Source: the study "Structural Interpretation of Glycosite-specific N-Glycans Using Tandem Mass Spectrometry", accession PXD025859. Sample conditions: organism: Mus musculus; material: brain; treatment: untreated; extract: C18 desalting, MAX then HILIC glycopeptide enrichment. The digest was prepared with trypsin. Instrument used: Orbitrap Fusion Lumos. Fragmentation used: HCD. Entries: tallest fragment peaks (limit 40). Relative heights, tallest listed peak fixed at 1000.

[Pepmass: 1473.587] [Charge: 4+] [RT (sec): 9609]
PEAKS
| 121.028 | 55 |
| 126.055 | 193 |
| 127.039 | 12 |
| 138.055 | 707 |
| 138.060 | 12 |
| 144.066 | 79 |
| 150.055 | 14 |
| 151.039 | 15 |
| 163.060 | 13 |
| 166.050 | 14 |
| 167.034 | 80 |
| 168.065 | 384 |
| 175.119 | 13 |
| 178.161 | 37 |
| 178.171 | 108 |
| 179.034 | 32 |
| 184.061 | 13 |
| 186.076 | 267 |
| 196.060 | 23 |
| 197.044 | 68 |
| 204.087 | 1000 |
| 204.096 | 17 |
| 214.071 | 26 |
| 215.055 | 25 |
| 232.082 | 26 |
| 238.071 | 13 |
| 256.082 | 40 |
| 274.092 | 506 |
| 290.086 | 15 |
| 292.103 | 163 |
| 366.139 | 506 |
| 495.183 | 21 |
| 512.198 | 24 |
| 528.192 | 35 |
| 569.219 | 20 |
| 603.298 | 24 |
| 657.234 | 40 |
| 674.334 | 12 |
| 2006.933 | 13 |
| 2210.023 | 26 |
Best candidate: none found